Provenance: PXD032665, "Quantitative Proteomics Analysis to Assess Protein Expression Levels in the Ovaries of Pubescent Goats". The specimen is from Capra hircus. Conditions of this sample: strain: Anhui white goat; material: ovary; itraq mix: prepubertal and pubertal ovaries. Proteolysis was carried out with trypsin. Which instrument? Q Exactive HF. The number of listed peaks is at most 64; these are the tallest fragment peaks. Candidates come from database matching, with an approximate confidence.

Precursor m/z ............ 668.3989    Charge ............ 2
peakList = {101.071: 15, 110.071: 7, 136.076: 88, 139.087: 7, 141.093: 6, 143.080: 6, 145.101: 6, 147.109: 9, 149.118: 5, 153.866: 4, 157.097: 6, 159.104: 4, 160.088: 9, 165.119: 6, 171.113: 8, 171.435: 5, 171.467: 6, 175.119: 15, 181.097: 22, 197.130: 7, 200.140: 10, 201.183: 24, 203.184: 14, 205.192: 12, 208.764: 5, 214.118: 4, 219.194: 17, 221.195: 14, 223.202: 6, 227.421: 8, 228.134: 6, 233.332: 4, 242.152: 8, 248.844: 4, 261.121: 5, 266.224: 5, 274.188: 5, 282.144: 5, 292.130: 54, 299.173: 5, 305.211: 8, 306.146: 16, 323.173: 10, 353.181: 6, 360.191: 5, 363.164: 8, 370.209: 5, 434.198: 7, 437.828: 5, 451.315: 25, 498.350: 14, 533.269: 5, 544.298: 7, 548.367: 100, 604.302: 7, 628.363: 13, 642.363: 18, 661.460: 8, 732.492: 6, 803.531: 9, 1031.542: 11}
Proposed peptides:
- AAYQVAALPK[iTRAQ8plex], probability 99%
PTMs: an iTRAQ 8-plex tag on K10
Theoretical neutral mass: 1334.7865 Da
Error: -2.4 ppm
Bonds covered: 8 of 9
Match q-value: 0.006
Residues the ladder does not order: none
Assigned peaks: imm. Q at 101.071, imm. Y at 136.076, b_2 at 143.080, intact tag at 305.211, b_3 at 306.146, internal-AYQ at 363.164, internal-QVAA at 370.209, b_4 at 434.198, y_1 at 451.315, b_5 at 533.269, y_2 at 548.367, b_6 at 604.302, y_3 at 661.460, y_4 at 732.492, y_5 at 803.531